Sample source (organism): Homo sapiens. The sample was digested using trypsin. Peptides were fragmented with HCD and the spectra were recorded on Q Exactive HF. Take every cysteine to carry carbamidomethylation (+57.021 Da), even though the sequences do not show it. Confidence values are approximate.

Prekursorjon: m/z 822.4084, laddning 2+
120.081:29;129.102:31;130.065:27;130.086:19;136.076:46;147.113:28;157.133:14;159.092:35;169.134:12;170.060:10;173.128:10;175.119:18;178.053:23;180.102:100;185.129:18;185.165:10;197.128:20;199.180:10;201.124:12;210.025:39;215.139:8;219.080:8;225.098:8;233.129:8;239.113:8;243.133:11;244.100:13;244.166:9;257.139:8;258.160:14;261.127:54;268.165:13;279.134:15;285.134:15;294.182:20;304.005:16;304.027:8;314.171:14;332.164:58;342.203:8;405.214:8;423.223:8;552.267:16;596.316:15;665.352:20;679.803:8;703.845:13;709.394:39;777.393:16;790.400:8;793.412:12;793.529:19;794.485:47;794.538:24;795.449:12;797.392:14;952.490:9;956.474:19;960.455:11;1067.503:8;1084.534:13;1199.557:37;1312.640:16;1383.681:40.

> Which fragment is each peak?
147.113 (y1 +K), 294.182 (y2 +F), 423.223 (y3 +E), 552.267 (y4 +E), 665.352 (y5 +L), 793.412 (y6 +Q), 956.474 (y7 +Y), 1084.534 (y8 +Q), 1199.557 (y9 +D), 1312.640 (y10 +L), 1383.681 (y11 +A), 261.127 (b2 +LM(+15.99)), 332.164 (b3 +A), 129.102 (y1-H2O), 130.086 (y1-NH3), 405.214 (y3-H2O), 1067.503 (y8-NH3), 197.128 (b2-CH4SO), 268.165 (b3-CH4SO), 233.129 (a2), 790.400 (precursor-CH4SO^2), 120.081 (immonium F), 136.076 (immonium Y)

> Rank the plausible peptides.
LM(+15.99)ALDQYQLEEFK, probability 0.99

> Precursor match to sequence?
The error is +6.7 ppm, given a calculated m/z of 822.4029.

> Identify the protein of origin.
NACHT, LRR and PYD domains-containing protein 13 (NLRP13, Q86W25), residues 21 to 33.

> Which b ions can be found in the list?
b2 and b3.

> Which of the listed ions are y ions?
y1, y2, y3, y4, y5, y6, y7, y8, y9, y10 and y11.